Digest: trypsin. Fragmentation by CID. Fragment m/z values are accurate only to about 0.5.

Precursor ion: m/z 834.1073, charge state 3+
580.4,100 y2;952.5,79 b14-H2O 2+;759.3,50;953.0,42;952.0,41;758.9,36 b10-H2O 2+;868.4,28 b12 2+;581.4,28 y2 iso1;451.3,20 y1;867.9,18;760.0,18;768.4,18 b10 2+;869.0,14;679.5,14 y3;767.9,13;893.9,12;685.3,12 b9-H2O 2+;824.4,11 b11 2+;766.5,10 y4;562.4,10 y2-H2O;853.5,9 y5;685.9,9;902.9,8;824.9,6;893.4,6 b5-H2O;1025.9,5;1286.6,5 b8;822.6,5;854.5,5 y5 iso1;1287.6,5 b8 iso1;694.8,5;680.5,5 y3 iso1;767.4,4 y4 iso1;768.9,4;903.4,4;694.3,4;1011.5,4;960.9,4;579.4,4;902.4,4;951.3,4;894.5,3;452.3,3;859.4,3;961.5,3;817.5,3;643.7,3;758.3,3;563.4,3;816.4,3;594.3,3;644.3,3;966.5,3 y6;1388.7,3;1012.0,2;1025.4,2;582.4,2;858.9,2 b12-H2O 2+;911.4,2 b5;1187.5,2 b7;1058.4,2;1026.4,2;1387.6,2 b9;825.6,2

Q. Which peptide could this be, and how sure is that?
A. (+304.21)-FSDQEFEVTFLSSVEK(+304.21) - 0.99

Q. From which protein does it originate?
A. GDP-Man:Man(3)GlcNAc(2)-PP-Dol alpha-1,2-mannosyltransferase (ALG11, Q2TAA5), residues 474 to 489.

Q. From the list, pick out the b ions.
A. b5, b7, b8, b9, b10, b11 and b12.

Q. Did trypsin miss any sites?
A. No, none.

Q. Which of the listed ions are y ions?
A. y1, y2, y3, y4, y5 and y6.